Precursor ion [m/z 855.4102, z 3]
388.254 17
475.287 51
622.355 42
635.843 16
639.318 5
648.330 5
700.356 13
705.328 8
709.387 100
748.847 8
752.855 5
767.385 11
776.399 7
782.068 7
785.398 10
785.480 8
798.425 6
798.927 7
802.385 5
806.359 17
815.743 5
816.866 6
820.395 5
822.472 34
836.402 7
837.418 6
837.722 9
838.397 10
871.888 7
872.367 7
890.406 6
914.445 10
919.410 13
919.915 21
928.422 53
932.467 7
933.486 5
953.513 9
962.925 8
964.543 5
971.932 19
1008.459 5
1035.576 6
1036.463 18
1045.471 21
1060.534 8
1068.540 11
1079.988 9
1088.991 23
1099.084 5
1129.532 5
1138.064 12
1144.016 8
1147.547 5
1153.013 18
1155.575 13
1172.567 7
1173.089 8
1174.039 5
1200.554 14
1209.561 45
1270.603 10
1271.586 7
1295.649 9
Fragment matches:
y3	388.25
y4	475.29
y5	622.36
y6	709.39
y7	822.47
y8	953.51
y9	1068.54
y10	1155.58
y11	1270.60
y13++	752.86
y15++	890.41
b7	785.40
b8	932.47
b9	1060.53
b10	1147.55
b12++	705.33
b13++	748.85
b14++	806.36
b15++	871.89
b16++	928.42
b17++	971.93
b18++	1045.47
b19++	1088.99
b20++	1153.01
b21++	1209.56
b7-H2O	767.39
b10-H2O	1129.53
b16-H2O++	919.41
b16-NH3++	919.92
b17-H2O++	962.93
b18-H2O++	1036.46
b19-H2O++	1079.99
b20-H2O++	1144.02
b21-H2O++	1200.55
Assignment: ELEKGDIFQSFDSDMLSFSQIK (secure, 99%)
Monoisotopic mass: 2563.2152 Da
Bonds covered: 15 of 21
Neutral mass: 2563.209 Da

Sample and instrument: Peptides were generated by digestion with trypsin. Instrument used: LTQ Orbitrap Velos. Fragmentation used: CID.